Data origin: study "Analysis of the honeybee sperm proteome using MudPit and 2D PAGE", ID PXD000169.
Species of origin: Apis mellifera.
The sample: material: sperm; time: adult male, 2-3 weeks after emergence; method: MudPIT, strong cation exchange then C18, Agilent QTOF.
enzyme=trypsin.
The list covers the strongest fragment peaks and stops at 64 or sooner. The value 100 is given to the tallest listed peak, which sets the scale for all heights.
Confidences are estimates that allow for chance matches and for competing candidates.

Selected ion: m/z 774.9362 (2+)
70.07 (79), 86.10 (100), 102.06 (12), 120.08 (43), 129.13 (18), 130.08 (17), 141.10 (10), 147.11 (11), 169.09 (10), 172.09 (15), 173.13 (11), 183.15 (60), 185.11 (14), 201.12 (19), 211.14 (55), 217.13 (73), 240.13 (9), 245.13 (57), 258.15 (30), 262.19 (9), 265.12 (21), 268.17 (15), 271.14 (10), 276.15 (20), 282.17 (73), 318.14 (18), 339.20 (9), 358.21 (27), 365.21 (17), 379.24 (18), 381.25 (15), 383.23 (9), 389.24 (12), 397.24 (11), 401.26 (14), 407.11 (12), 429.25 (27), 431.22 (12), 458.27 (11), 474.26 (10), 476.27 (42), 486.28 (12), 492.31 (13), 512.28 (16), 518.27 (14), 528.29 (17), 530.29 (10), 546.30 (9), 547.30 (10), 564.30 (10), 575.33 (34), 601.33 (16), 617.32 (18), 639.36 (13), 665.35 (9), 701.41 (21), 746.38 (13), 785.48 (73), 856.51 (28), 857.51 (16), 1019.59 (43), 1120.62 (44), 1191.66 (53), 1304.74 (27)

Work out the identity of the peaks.
y1 +K 147.11
y2 +E 276.15
y3 +I 389.24
y4 +S 476.27
y5 +V 575.33
y7 +PI 785.48
y8 +A 856.51
y9 +Y 1019.59
y10 +T 1120.62
y11 +A 1191.66
y12 +L 1304.74
y13(2+) +P 701.41
b2 +FP 245.13
b3 +L 358.21
b4 +A 429.25
b5 +T 530.29
y1-NH3 130.08
y2-H2O 258.15
y4-H2O 458.27
b5-H2O 512.28
b7-H2O 746.38
a2 217.13
a4 401.26
internal-SI-CO 173.13
internal-PL-CO 183.15
internal-SI 201.12
internal-PL 211.14
internal-TY 265.12
internal-APIV 381.25
internal-PLAT 383.23
internal-PLATYA 617.32
internal-PIVSIE 639.36
imm P 70.07
imm E 102.06
imm F 120.08
y8 isotope 857.51

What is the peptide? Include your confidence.
#1 FPLATYAPIVSIEK (almost certain)